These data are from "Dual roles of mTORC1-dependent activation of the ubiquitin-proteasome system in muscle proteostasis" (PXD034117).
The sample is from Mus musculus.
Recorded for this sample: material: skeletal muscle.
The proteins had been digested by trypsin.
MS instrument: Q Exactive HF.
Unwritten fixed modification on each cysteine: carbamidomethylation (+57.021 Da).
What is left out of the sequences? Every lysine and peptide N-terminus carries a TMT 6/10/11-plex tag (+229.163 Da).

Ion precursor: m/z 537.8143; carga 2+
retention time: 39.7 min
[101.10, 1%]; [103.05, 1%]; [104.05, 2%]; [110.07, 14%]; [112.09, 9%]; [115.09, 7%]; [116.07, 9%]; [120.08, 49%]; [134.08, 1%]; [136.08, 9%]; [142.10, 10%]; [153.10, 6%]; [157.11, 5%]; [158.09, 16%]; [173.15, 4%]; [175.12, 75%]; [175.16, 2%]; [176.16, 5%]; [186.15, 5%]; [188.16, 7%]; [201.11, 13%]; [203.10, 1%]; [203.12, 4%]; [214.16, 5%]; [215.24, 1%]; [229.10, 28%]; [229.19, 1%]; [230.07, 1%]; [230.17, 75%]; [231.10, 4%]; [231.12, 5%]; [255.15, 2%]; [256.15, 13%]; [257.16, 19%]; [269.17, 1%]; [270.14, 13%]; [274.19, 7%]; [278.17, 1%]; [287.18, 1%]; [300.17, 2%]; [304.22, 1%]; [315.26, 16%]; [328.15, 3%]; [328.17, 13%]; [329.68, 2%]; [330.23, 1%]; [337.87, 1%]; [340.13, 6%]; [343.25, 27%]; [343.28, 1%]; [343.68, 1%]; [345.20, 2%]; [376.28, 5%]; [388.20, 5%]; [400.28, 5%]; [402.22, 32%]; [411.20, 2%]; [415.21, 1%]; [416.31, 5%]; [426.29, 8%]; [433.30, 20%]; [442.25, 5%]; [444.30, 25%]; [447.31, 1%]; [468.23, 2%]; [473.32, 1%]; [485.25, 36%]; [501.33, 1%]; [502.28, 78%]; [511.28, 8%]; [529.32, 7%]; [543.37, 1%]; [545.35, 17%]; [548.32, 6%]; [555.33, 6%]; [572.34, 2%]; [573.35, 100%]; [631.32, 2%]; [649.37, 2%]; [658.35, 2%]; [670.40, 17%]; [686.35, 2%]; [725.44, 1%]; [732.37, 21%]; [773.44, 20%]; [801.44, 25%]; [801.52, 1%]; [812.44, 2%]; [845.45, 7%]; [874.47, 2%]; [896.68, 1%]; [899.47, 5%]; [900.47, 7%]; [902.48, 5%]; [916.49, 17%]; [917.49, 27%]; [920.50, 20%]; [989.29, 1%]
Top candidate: LTEPMVR
Probability: 99%
Chemical formula: C44[13C]4H84N11[15N]O13S | Share of listed intensity explained: 64% | Backbone bonds with an ion: 6 of 6 | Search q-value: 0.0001 | Protein: NADH-ubiquinone oxidoreductase 75 kDa subunit, mitochondrial (Ndufs1, Q91VD9) | Location: 302-308 | Taxon: Mus musculus
Assigned peaks: 104.05 -> imm M, 112.09 -> imm R-NH3, 157.11 -> y1-H2O, 158.09 -> y1-NH3, 175.12 -> y1, 201.11 -> int PM-CO, 203.10 -> int TE-CO, 203.12 -> int MV-CO, 229.10 -> int PM, 230.17 -> intact tag, 231.10 -> int TE, 231.12 -> int MV, 257.16 -> y2-NH3, 274.19 -> y2, 315.26 -> a1, 328.15 -> int TEP, 328.17 -> int PMV, 343.25 -> b1, 388.20 -> y3-NH3, 416.31 -> a2, 426.29 -> b2-H2O, 444.30 -> b2, 485.25 -> y4-NH3, 502.28 -> y4, 545.35 -> a3, 555.33 -> b3-H2O, 573.35 -> b3, 631.32 -> y5, 670.40 -> b4, 732.37 -> y6, 773.44 -> a5, 801.44 -> b5